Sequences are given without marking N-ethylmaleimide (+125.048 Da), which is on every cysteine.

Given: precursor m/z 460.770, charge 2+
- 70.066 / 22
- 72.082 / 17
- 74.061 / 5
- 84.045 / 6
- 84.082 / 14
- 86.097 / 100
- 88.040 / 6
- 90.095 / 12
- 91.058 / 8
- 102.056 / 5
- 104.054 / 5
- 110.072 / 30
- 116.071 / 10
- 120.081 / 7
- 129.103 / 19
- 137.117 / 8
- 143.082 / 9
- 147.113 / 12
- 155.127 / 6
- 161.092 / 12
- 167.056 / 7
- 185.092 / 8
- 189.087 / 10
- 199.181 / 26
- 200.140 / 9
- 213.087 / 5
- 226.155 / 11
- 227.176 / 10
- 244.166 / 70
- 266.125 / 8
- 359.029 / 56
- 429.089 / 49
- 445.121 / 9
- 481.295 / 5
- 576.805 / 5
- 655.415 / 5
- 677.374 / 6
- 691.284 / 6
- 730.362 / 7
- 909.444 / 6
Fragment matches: 70.066 [imm P]; 72.082 [imm V]; 84.045 [imm Q-NH3]; 84.082 [imm K-NH3]; 86.097 [imm L/I]; 110.072 [imm H]; 129.103 [y1-H2O]; 147.113 [y1]; 226.155 [y2-H2O]; 244.166 [y2]; 266.125 [b2]; 655.415 [y6]; 677.374 [b6]
Best match: HQAVQLPK
Est. probability: 0.90
Competing matches: n/a
Modified residues: none
Monoisotopic mass: 919.5240 Da
Matched intensity: 51%
Bonds covered: 3 of 7
Source protein: Hephaestus, isoform Y (heph, A0A0B4K6W9)
Position in protein: 778-785
Residues the ladder does not order: H1-Q2, A3-L6

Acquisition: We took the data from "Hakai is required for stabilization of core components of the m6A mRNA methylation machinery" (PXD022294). The specimen is from Drosophila melanogaster. The peptides come from proteins digested with trypsin. Instrument: Q Exactive Plus, HCD.